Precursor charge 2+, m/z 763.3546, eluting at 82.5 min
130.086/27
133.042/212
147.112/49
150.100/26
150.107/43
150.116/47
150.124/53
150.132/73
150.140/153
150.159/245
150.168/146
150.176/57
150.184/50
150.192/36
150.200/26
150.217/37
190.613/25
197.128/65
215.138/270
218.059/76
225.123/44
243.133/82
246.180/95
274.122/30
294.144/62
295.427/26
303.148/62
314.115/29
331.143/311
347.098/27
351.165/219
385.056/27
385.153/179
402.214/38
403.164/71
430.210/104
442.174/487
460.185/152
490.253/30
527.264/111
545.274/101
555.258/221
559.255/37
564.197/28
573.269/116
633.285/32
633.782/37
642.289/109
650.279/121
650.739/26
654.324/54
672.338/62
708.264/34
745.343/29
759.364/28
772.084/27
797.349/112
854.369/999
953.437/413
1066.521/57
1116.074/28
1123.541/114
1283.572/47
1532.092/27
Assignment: EIC(cam)GLVGFC(cam)DEVK
Match probability: 99%
Molecular formula: C65H104N16O22S2; Monoisotopic mass: 1524.6953 Da; Error: -0.4 ppm; Explained intensity: 71%; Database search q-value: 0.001; From protein: Prosaposin (PSAP, F6YQM5); Species: Equus caballus; Order not shown by the fragments: E1-I2, D10-E11
Explained peaks:
130.086  y1-NH3+
133.042  immonium C(cam)
147.112  y1+
215.138  a2+
218.059  C(cam)G internal
225.123  b2-H2O+
243.133  b2+
246.180  y2+
274.122  IC(cam) internal
331.143  IC(cam)G internal
385.153  b3-H2O+
403.164  b3+
430.210  C(cam)GLV internal
442.174  b4-H2O+
460.185  b4+
490.253  y4+
545.274  a5+
555.258  b5-H2O+
573.269  b5+
633.285  y11-H2O++
633.782  y11-NH3++
642.289  y11++
650.279  y5+
654.324  b6-H2O+
672.338  b6+
797.349  y6+
854.369  y7+
953.437  y8+
1066.521  y9+
1123.541  y10+
1283.572  y11+

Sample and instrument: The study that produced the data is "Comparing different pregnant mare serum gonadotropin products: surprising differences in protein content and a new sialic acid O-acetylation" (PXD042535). This sample is of Equus caballus origin. 50 µg of each product digested by modified FASP (3K MWCO filter, DTT reduction, iodoacetamide alkylation) with trypsin or GluC for 16 h, C18 ZipTip desalting; LC-MS/MS on Q Exactive. Experimental condition: material: pregnant mare serum gonadotropin product; product: company C. Enzyme used for proteolysis: trypsin. Acquisition was done on Q Exactive.